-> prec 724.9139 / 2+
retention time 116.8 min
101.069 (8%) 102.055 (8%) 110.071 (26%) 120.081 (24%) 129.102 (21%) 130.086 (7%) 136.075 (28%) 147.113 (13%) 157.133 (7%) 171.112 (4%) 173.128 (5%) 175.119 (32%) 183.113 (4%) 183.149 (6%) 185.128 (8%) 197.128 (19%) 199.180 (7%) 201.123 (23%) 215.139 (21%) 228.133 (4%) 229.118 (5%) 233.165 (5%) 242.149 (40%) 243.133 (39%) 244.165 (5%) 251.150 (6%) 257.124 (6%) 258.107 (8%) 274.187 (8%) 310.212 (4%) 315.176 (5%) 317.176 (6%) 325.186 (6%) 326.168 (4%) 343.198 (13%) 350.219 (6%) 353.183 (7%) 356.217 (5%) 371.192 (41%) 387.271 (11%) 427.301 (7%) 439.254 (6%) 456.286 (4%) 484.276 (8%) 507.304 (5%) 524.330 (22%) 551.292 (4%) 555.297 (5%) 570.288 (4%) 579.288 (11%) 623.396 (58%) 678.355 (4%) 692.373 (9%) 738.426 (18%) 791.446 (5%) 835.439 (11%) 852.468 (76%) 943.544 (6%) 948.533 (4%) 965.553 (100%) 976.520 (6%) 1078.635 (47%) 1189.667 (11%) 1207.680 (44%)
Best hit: GAIEIINDVHLVR, 0.99
PTMs: none
Formula: C64H109N19O19
Theoretical neutral mass: 1447.8147 Da
Mass error: -1.0 ppm
Share of listed intensity explained: 71%
Backbone bonds with an ion: 10 of 12
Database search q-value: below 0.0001
Protein match: 60S acidic ribosomal protein P0 (C4PZS5)
Neutral mass: 1447.813 Da
Residues whose order the peaks leave open: G1-I3
Peak annotations:
* 175.119 = y1
* 274.187 = y2
* 387.271 = y3
* 524.330 = y4
* 623.396 = y5
* 738.426 = y6
* 852.468 = y7
* 965.553 = y8
* 1078.635 = y9
* 1207.680 = y10
* 242.149 = b3
* 371.192 = b4
* 484.276 = b5
* 507.304 = y4-NH3
* 835.439 = y7-NH3
* 948.533 = y8-NH3
* 1189.667 = y10-H2O
* 353.183 = b4-H2O
* 101.069 = a2
* 343.198 = a4
* 157.133 = int(AI-CO)
* 185.128 = int(AI)
* 215.139 = int(IE-CO)
* 228.133 = int(IN)
* 243.133 = int(IE)
* 251.150 = int(HL)
* 350.219 = int(VHL)
* 356.217 = int(IEI)
* 102.055 = imm E
* 110.071 = imm H

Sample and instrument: This one is from Schistosoma mansoni. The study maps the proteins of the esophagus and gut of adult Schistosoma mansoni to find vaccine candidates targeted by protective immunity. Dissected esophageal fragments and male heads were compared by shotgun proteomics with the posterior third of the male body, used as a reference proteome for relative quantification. Conditions of this sample: material: male posterior third (back end); time: adult, 45 days after mouse infection; sex: male. Protease used: trypsin.